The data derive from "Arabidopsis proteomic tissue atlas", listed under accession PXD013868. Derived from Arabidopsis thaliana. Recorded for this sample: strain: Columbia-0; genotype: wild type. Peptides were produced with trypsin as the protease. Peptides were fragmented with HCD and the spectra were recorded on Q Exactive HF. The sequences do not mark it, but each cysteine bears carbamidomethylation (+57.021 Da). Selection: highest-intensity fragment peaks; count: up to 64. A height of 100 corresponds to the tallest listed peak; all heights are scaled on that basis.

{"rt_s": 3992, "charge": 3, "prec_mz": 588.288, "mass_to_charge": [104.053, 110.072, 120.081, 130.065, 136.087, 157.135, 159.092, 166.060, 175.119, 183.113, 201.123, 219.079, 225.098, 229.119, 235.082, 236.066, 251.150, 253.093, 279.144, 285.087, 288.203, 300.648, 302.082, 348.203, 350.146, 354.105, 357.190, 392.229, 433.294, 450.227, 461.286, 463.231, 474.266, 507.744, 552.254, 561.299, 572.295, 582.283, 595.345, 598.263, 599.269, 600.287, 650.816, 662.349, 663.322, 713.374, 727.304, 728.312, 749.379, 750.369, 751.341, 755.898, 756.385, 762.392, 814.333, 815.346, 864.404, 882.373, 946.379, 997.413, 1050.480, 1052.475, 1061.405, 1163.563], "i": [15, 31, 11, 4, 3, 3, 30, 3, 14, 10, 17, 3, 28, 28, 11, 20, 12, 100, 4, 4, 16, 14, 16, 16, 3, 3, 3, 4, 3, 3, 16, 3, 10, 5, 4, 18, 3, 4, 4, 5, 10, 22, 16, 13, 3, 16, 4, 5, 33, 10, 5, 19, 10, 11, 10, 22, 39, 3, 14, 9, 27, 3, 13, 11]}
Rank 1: DHPIHLWDSTSGELR (more likely than not) or DHPLHLWDSTSGELR (less likely)
Measured neutral mass: 1761.842 Da
What each peak is for the first candidate: H immonium (110.07) | W immonium (159.09) | y1 (175.12) | a2 (225.10) | b2-H2O (235.08) | internal IH (251.15) | b2 (253.09) | y2 (288.20) | b5^2 (300.65) | internal HPI (348.20) | b3 (350.15) | b6^2 (357.19) | b7^2 (450.23) | internal PIHL (461.29) | b4 (463.23) | y4 (474.27) | b8^2 (507.74) | internal HLWD (552.25) | y5 (561.30) | a5 (572.30) | y10^2 (582.28) | b5 (600.29) | y11^2 (650.82) | y6 (662.35) | b6 (713.37) | y7 (749.38) | internal PIHLWD (762.39) | y8 (864.40) | y9 (1050.48) | y10 (1163.56)